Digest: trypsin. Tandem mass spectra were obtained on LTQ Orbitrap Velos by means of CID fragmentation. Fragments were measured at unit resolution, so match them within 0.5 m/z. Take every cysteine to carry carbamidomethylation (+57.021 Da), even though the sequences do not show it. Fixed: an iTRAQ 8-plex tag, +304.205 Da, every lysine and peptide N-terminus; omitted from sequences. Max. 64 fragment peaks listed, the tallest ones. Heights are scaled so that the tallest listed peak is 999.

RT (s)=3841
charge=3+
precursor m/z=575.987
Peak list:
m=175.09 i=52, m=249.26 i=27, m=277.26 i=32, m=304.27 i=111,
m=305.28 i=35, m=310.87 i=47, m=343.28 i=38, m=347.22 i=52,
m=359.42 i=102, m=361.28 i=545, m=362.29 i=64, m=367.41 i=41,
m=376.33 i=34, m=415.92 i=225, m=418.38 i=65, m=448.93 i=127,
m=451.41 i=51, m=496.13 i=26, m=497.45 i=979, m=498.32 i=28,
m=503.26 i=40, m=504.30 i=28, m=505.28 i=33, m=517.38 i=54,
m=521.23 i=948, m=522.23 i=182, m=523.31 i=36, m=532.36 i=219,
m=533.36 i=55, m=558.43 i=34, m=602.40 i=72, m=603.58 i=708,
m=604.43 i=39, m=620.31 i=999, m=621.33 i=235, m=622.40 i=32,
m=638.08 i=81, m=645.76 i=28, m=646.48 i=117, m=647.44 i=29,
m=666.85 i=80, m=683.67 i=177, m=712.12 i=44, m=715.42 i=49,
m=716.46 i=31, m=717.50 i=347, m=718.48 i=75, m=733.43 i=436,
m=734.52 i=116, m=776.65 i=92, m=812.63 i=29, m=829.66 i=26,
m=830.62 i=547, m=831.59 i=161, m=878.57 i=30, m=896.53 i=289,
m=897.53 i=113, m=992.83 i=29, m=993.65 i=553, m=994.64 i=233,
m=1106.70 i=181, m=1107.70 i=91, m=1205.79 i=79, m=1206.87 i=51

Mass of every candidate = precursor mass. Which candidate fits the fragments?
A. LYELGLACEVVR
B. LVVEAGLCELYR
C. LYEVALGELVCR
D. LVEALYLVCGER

(D)
Number of matched b and y ions: 5 for A, 4 for B, 5 for C and 19 for D.

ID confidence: 99%
Assignments: y1 (175.09); y2 (304.27); y5^2 (310.87); y3-H2O (343.28); b4^2 (359.42); y3 (361.28); y3 M+1 (362.29); y6^2 (367.41); b5^2 (415.92); b1 (418.38); y7^2 (448.93); b6^2 (497.45); y4-H2O (503.26); y8^2 (505.28); b2 (517.38); y4 (521.23); y4 M+1 (522.23); y5-H2O (602.40); b8^2 (603.58); y5 (620.31); y5 M+1 (621.33); b3 (646.48); b3 M+1 (647.44); b9^2 (683.67); b10^2 (712.12); y6-H2O (715.42); b4 (717.50); b4 M+1 (718.48); y6 (733.43); y6 M+1 (734.52); b11^2 (776.65); b5-H2O (812.63); b5 (830.62); b5 M+1 (831.59); y7 (896.53); y7 M+1 (897.53); b6 (993.65); b6 M+1 (994.64); b7 (1106.70); b7 M+1 (1107.70); b8 (1205.79); b8 M+1 (1206.87)